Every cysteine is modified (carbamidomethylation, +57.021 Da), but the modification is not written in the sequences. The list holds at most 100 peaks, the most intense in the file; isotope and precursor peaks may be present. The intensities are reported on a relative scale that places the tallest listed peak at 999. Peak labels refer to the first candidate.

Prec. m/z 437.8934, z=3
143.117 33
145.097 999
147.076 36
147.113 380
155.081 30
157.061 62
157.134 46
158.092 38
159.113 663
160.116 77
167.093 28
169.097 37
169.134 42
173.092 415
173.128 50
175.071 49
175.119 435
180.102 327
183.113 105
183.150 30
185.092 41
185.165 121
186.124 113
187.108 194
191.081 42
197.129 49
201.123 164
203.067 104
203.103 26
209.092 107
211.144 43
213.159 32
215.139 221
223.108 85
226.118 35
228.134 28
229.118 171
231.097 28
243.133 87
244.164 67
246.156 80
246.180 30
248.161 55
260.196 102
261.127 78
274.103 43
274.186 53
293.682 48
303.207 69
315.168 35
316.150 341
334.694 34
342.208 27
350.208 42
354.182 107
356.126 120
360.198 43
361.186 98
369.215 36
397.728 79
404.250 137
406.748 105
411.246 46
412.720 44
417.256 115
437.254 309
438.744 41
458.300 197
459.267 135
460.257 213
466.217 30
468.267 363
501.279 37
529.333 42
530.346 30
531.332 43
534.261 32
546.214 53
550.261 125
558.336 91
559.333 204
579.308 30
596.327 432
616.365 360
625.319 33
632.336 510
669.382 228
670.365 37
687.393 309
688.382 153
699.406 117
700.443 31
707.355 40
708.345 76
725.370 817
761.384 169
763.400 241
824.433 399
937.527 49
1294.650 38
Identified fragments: {"145.097": "a2+", "725.370": "y6+", "175.119": "y1+", "596.327": "y5+", "173.092": "b2+", "824.433": "y7+", "468.267": "y4+", "316.150": "int SDL", "460.257": "y8-H2O++", "354.182": "y6-H2O++", "708.345": "y6-NH3+", "274.186": "y2+", "937.527": "y8+", "411.246": "y3+", "412.720": "y7++", "274.103": "int ASD", "707.355": "y6-H2O+", "158.092": "y1-NH3+", "155.081": "b2-H2O+"}
First choice: TASDLVEQGHVR
Est. probability: 0.99
Lower-ranked matches: none found
PTMs: none; Calculated monoisotopic mass: 1310.6579 Da; Precursor mass error: +0.4 ppm; Species: Caenorhabditis elegans; Observed mass: 1310.658 Da

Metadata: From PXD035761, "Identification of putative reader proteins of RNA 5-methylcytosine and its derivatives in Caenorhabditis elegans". The sample under study is from Caenorhabditis elegans. Whole-worm lysate pulldown with biotinylated modified RNA baits; TCEP reduction, iodoacetamide alkylation, Lys-C/trypsin digestion, C18 desalting; nano RP-LC (50 cm EASY-Spray C18, 4 h gradient) on Q Exactive, DDA top-15 HCD; MaxQuant, iBAQ. Experimental condition: material: whole worm lysate, RNA bait pulldown; time: gravid adult; medium: NGM plates with E. coli HB101. Digestion protease: trypsin. These spectra were measured on Q Exactive. Fragments with a clear isotope pattern were recalculated as singly charged ions.